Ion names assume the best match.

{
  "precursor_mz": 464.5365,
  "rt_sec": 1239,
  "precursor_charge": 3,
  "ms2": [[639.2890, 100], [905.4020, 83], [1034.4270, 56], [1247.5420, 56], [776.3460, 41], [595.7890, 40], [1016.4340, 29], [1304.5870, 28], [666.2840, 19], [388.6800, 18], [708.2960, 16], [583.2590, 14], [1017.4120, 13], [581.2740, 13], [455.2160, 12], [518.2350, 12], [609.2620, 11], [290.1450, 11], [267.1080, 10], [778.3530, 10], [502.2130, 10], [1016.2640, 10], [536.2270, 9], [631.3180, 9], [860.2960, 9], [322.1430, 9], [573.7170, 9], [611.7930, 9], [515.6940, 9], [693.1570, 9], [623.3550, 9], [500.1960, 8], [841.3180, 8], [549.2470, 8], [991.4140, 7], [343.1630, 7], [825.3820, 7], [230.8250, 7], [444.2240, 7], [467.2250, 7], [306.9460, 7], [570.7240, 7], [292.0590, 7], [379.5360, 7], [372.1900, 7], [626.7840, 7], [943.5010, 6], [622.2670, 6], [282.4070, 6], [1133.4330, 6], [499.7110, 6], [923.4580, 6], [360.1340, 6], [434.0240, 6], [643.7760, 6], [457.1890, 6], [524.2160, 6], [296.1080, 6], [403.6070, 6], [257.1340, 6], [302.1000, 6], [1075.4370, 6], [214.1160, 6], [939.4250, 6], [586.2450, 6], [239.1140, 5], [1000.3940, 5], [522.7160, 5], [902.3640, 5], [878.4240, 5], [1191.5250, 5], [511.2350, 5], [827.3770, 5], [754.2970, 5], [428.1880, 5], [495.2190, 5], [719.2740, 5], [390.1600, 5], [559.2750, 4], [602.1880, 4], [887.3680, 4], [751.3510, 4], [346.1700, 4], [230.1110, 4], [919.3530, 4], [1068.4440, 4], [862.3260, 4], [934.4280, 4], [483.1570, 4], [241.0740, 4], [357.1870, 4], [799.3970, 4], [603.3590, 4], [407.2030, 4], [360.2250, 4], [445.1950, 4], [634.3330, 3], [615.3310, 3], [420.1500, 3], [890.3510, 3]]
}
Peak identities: 639.2890 y4, 905.4020 y6, 1034.4270 y7, 1247.5420 y10, 776.3460 y5, 1016.4340 y7-H2O, 1304.5870 y11, 388.6800 y5++, 1017.4120 y7-NH3, 290.1450 y2, 267.1080 internal EH, 343.1630 internal GGVE, 622.2670 y4-NH3, 643.7760 y11-H2O++, 239.1140 internal EH-CO, 495.2190 internal VEEH, 887.3680 y6-H2O
Top hit: SGGGVEEHWYDR
P(correct): 99%
Modifications: none | Explained intensity: 45% | Cleavages seen: 7 of 11

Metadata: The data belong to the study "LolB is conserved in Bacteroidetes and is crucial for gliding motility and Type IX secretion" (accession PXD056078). In terms of species, the sample is from Flavobacterium johnsoniae. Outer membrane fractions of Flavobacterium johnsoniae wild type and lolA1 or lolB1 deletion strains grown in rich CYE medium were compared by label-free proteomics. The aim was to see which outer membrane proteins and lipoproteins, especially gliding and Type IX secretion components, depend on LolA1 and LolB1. Digest: trypsin. Instrument | timsTOF Pro.